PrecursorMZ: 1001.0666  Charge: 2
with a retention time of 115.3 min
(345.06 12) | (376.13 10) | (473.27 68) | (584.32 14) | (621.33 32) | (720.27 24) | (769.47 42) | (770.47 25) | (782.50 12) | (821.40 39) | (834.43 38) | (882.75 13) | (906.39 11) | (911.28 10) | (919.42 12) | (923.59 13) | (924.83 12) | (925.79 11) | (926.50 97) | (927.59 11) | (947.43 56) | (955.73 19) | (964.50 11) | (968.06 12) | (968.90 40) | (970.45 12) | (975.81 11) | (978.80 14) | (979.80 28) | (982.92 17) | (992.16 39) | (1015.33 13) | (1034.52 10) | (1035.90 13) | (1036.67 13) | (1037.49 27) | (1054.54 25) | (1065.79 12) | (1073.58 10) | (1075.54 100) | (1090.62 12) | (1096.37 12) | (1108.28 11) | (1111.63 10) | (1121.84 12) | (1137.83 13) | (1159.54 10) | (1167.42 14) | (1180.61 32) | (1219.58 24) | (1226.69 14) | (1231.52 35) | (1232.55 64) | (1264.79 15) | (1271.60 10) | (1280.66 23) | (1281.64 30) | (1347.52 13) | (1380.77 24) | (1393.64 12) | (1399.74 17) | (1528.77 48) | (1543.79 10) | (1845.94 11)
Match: [+229.1629]-DLYVNIQPVQEPK[+229.1629], strong
Mods: a TMT 6/10/11-plex tag on the N-terminus and a TMT 6/10/11-plex tag on K13
Theoretical neutral mass: 2000.1348 Da
Share of listed intensity explained: 47%
Backbone bonds with an ion: 11 of 12
Observed mass: 2000.119 Da
Assigned peaks:
376.13 y1
473.27 y2
926.50 y6
1054.54 y7
1281.64 y9
1380.77 y10
1543.79 y11
345.06 b1
621.33 b3
720.27 b4
834.43 b5
947.43 b6
1075.54 b7
1271.60 b9
1399.74 b10
1528.77 b11
1037.49 y7-NH3
584.32 y3-H2O or y8^2
992.16 p-H2O^2
927.59 y6 13C

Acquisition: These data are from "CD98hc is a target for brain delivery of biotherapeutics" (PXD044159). Taxonomy: Homo sapiens. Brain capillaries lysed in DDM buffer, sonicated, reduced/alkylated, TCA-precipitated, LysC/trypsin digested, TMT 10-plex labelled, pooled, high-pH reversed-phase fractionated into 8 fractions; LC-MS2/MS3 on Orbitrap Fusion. The digesting enzyme was trypsin. Precursors were fragmented using CID; instrument: Orbitrap Fusion. Fragment masses are of low resolution, good to about 0.5 m/z.